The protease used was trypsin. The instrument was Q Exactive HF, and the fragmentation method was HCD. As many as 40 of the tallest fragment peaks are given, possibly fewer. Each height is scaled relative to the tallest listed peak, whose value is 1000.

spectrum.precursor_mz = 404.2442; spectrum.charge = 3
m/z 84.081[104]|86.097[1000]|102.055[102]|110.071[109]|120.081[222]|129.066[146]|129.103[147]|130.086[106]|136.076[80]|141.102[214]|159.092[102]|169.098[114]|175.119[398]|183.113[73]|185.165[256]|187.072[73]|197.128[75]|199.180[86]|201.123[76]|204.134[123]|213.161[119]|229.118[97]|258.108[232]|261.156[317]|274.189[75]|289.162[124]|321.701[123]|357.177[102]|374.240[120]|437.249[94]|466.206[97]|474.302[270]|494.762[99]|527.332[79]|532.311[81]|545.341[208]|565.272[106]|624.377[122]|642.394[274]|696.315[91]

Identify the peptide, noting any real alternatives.
* IVAGEVPATVVR (high, 99%)

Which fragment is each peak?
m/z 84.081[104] [unassigned]|86.097[1000] [imm(L/I)]|102.055[102] [imm(E)]|110.071[109] [unassigned]|120.081[222] [unassigned]|129.066[146] [int. AG]|129.103[147] [unassigned]|130.086[106] [unassigned]|136.076[80] [unassigned]|141.102[214] [int. PA-CO]|159.092[102] [unassigned]|169.098[114] [int. PA]|175.119[398] [y1]|183.113[73] [int. TV-H2O]|185.165[256] [a2]|187.072[73] [int. GE]|197.128[75] [int. VP]|199.180[86] [unassigned]|201.123[76] [int. TV]|204.134[123] [unassigned]|213.161[119] [b2]|229.118[97] [int. EV]|258.108[232] [int. AGE]|261.156[317] [unassigned]|274.189[75] [y2]|289.162[124] [unassigned]|321.701[123] [y6^2]|357.177[102] [int. VAGE]|374.240[120] [unassigned]|437.249[94] [unassigned]|466.206[97] [unassigned]|474.302[270] [y4]|494.762[99] [unassigned]|527.332[79] [y5-H2O]|532.311[81] [unassigned]|545.341[208] [y5]|565.272[106] [unassigned]|624.377[122] [y6-H2O]|642.394[274] [y6]|696.315[91] [unassigned]

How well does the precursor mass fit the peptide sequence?
The calculated m/z comes out at 404.2433, for an error of +2.2 ppm.

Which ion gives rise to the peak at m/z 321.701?
The ion y6^2 gives the peak at m/z 321.701; it corresponds to the last 6 residues (PATVVR), charge 2+.